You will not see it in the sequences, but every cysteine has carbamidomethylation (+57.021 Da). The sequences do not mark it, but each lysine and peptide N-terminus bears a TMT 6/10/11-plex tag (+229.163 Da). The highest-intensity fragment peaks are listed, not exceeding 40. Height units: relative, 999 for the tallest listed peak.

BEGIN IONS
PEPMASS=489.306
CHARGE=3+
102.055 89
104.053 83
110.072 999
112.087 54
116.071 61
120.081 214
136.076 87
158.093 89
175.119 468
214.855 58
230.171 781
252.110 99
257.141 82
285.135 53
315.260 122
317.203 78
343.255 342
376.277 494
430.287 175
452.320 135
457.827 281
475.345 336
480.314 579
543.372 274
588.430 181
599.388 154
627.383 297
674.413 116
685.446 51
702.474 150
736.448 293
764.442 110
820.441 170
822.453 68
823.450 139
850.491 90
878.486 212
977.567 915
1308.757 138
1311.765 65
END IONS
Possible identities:
* LHFHNLVK - 99%
PTMs: only the fixed ones | Molecular formula: C64[13C]8H114N16[15N]2O14 | Calculated monoisotopic mass: 1464.8971 Da | Share of listed intensity explained: 63% | Bonds covered: 7 of 7 | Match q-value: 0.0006 | Source protein: Nucleolar protein 56 (NOP56, O00567) | Observed mass: 1464.896 Da | Stretches of unproven order: none
Explained peaks:
Imm-H	110.072
Imm-F	120.081
cleaved tag	230.171
int HN	252.110
int HF-28	257.141
int HF	285.135
a1	315.260
b1	343.255
y1	376.277
a2	452.320
y2	475.345
b2	480.314
y3	588.430
a3	599.388
b3	627.383
y4-17	685.446
y4	702.474
a4	736.448
b4	764.442
a5	850.491
b5	878.486

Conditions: Biological source: Homo sapiens. The sample: strain: iPSC line with NKX2-1 GFP and SFTPC tdTomato reporters; material: iPSC-derived alveolar epithelial type 2 cells; genotype: doxycycline-inducible KRAS G12D in AAVS1; extract: whole proteome; tmt mix: doxycycline vs vehicle. enzyme=trypsin. The data come from Q Exactive HF-X. Fragment m/z values are singly charged equivalents where a charge could be assigned, and as recorded otherwise.